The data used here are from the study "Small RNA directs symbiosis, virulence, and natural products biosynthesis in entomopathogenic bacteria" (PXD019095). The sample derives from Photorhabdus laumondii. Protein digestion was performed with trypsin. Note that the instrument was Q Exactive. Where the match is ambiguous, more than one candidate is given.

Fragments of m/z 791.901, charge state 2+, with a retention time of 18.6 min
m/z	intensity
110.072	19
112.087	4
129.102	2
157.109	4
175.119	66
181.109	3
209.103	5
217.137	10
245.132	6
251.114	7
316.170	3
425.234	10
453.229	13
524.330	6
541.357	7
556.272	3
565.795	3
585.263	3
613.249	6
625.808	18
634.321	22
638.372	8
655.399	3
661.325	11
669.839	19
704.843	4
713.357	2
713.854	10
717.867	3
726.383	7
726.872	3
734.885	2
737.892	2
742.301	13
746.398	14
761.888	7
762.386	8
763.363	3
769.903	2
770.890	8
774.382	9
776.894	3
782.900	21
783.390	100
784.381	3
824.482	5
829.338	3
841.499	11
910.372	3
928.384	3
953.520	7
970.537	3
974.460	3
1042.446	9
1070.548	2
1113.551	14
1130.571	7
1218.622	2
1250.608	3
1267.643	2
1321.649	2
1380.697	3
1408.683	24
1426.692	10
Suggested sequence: MLAHC[Carbamidomethyl]ESVNPIRR
Conf.: very high
Elemental formula: C65H111N23O19S2 | Theoretical neutral mass: 1581.7868 Da | Measured neutral mass: 1581.787 Da
Marked peaks: [(110.072, "H immonium"), (112.087, "R-NH3 immonium"), (157.109, "y1-H2O"), (175.119, "y1"), (181.109, "int. AH-CO"), (209.103, "int. AH"), (217.137, "a2"), (245.132, "b2"), (316.170, "b3"), (425.234, "a4"), (453.229, "b4"), (524.330, "y4-NH3"), (541.357, "y4"), (565.795, "y9^2"), (625.808, "y10-NH3^2"), (634.321, "y10^2"), (638.372, "y5-NH3"), (655.399, "y5"), (661.325, "y11-NH3^2"), (669.839, "y11^2"), (704.843, "b12^2"), (717.867, "y12-NH3^2"), (726.383, "y12^2"), (726.872, "y12^2+i"), (742.301, "b6"), (782.900, "precursor-H2O^2"), (783.390, "precursor-NH3^2"), (824.482, "y7-NH3"), (829.338, "b7"), (841.499, "y7"), (953.520, "y8-NH3"), (970.537, "y8"), (1042.446, "b9"), (1113.551, "y9-NH3"), (1130.571, "y9"), (1250.608, "y10-NH3"), (1267.643, "y10"), (1321.649, "y11-NH3"), (1380.697, "a12"), (1408.683, "b12")]